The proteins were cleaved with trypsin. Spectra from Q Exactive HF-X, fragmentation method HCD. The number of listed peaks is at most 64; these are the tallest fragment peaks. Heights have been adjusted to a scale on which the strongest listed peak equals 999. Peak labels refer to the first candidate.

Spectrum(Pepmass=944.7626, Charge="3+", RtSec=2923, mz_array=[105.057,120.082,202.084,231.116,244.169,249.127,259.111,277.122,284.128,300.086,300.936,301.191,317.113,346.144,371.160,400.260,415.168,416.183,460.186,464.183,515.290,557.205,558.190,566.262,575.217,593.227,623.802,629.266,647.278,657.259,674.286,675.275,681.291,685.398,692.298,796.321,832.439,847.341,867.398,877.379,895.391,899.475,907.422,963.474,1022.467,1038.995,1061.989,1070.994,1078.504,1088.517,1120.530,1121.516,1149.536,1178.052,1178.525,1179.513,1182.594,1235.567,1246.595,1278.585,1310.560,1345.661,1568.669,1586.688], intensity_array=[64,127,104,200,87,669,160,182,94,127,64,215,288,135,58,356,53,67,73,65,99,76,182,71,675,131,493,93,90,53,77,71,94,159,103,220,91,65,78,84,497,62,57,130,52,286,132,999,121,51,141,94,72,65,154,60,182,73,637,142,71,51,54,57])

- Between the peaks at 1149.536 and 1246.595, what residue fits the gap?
  Peak-to-peak difference 97.059; matches proline (P), residue mass 97.053.

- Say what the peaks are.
  244.169 (y(2)), 301.191 (y(3)), 400.260 (y(4)), 515.290 (y(5)), 685.398 (y(7)), 832.439 (y(8)), 963.474 (y(9)), 1078.504 (y(10)), 1149.536 (y(11)), 1246.595 (y(12)), 623.802 (y(12) 2+), 1345.661 (y(13)), 907.422 (y(17) 2+), 1022.467 (y(19) 2+), 1070.994 (y(20) 2+), 1120.530 (y(21) 2+), 1178.052 (y(22) 2+), 1278.585 (y(24) 2+), 277.122 (b(2)), 593.227 (b(5)), 692.298 (b(6)), 1586.688 (b(14)), 899.475 (y(9)-CH4SO), 1182.594 (y(12)-CH4SO), 1038.995 (y(20)-CH4SO 2+), 1061.989 (y(20)-H2O 2+), 259.111 (b(2)-H2O), 346.144 (b(3)-H2O), 460.186 (b(4)-H2O), 575.217 (b(5)-H2O), 674.286 (b(6)-H2O), 675.275 (b(6)-NH3), 1568.669 (b(14)-H2O), 249.127 (a(2)), 202.084 (int SN), 284.128 (int PAD), 317.113 (int SND), 415.168 (int PADM), 416.183 (int SNDV), 464.183 (int FSND), 566.262 (int PTETH), 681.291 (int PTETHD), 120.082 (F immonium)

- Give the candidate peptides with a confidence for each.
  EFSNDVPTETHDDVPADMM[+15.9949]GLDVGPK
Confidence: 95%
Could also be: EFSNDVPTETHDDVPADM[+15.9949]MGLDVGPK (5%)
The peaks do not settle the modification site.

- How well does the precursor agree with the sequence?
  Compared with the calculated m/z (944.7495), the error amounts to +13.9 ppm.

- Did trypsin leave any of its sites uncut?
  None were missed.

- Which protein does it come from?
  Phosphoglycerate kinase (pgk, A0AAW9JT32, Carnobacterium maltaromaticum), residues 273 to 298.